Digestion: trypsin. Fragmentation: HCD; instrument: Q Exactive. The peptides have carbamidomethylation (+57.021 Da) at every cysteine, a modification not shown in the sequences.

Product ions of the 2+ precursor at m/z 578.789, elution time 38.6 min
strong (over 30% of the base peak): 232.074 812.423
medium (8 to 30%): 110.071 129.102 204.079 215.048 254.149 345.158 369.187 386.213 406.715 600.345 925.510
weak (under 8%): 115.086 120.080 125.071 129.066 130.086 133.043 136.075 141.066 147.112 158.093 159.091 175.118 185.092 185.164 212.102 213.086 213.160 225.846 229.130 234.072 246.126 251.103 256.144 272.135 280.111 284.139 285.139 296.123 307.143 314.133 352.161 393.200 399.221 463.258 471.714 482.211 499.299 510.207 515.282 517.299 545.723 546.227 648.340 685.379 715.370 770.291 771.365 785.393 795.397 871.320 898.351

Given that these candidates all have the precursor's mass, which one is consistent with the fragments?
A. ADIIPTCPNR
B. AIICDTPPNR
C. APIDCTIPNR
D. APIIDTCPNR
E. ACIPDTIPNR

It is E, ACIPDTIPNR.

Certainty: 99%
Peak annotations: 133.04 [C(cam) immonium] | 158.09 [y1-NH3] | 175.12 [y1] | 185.09 [int. PD-CO] | 204.08 [a2] | 212.10 [int. PN] | 213.09 [int. PD] | 232.07 [b2] | 272.14 [y2-NH3] | 296.12 [int. PDT-H2O] | 314.13 [int. PDT] | 345.16 [b3] | 369.19 [y3-NH3] | 386.21 [y3] | 406.72 [y7(2+)] | 463.26 [y8(2+)] | 499.30 [y4] | 600.35 [y5] | 715.37 [y6] | 771.37 [b7] | 795.40 [y7-NH3] | 812.42 [y7] | 925.51 [y8]